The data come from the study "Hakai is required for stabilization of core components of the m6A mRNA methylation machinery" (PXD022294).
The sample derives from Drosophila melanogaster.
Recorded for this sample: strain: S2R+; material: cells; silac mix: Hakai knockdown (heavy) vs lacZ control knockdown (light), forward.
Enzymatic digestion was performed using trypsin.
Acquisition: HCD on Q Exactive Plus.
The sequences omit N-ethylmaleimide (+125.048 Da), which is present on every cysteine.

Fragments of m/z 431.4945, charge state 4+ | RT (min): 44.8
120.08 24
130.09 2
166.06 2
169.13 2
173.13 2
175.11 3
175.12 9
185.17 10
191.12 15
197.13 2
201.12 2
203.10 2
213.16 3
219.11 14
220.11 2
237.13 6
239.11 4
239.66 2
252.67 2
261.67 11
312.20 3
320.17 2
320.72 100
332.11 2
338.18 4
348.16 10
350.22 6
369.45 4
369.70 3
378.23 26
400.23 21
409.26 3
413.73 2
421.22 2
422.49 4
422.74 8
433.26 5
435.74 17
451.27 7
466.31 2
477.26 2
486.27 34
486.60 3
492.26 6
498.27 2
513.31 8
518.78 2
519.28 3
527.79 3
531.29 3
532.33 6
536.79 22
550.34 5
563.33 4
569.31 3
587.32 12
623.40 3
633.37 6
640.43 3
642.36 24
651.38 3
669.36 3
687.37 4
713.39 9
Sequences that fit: {"IVHTVTTTDDPVIRR": "99%"}
Calculated monoisotopic mass: 1721.9424 Da
Intensity explained: 62%
Cleavages seen: 10 of 14
Protein match: Eukaryotic translation initiation factor 3 subunit D-1 (eIF3d1, Q9VCK0)
Residues: 229-243
Observed mass: 1721.949 Da
Order taken from the database: I1-V2, P11-R14
Fragment assignments: 320.72 is y5^2 | 486.27 is y8^2 | 378.23 is y6^2 | 536.79 is y9^2 | 435.74 is y7^2 | 587.32 is y10^2 | 185.17 is a2 | 175.12 is y1 | 451.27 is b4 | 532.33 is b5-H2O | 237.13 is internal-VH | 350.22 is b3 | 633.37 is b6-H2O | 433.26 is b4-H2O | 550.34 is b5 | 239.11 is internal-HT | 338.18 is internal-VHT | 687.37 is y12^2 | 312.20 is y5-NH3^2 | 640.43 is y5 | 175.11 is internal-TT-CO | 213.16 is b2 | 623.40 is y5-NH3 | 651.38 is b6 | 527.79 is y9-H2O^2 | 201.12 is internal-TV | 173.13 is internal-TV-CO | 169.13 is internal-PV-CO | 332.11 is internal-TDD | 203.10 is internal-TT | 197.13 is internal-PV | 466.31 is internal-PVIR | 320.17 is internal-VHT-H2O | 477.26 is y8-H2O^2
Probably mixed in: FAEIPQR, charge 2, m/z 430.74; its peaks: 219.11 is b2 | 348.16 is b3 | 400.23 is y3 | 513.31 is y4 | 642.36 is y5 | 713.39 is y6